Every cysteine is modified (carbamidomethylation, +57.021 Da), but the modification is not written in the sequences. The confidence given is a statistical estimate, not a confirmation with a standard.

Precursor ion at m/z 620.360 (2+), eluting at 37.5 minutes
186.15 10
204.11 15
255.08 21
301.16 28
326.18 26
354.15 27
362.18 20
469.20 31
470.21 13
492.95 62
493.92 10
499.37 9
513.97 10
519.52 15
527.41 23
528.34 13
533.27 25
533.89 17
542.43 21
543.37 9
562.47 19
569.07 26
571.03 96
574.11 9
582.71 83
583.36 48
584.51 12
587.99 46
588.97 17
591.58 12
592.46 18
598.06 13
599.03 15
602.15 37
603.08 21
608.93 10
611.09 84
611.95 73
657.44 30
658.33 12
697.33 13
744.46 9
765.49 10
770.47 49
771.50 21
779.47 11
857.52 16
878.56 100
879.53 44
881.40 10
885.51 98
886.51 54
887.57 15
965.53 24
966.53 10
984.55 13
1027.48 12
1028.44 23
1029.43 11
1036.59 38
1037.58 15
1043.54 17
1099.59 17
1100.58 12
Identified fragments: 204.11 -> y2 +QG, 362.18 -> y4 +SA, 587.99 -> y6 +LI, 744.46 -> y7 +R, 857.52 -> y8 +L, 1043.54 -> y10 +AD, 571.03 -> y11²⁺ +P, 765.49 -> b7, 878.56 -> b8 +I, 965.53 -> b9 +S, 1036.59 -> b10 +A, 186.15 -> y2-H2O, 611.09 -> precursor-H2O²⁺, 588.97 -> y6 M+1, 879.53 -> b8 M+1, 966.53 -> b9 M+1, 1037.58 -> b10 M+1
Match: VPADLRLISAQG
Estimated probability: 0.99
Lower-ranked matches: nothing close
Modifications: none | Neutral mass: 1238.705 Da

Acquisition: Experimental condition: run type: standard; material: synthetic tryptic peptide pool. Instrument: Orbitrap Fusion ETD; fragmentation: CID. Fragment m/z values are accurate only to about 0.5. The peptides are synthetic standards.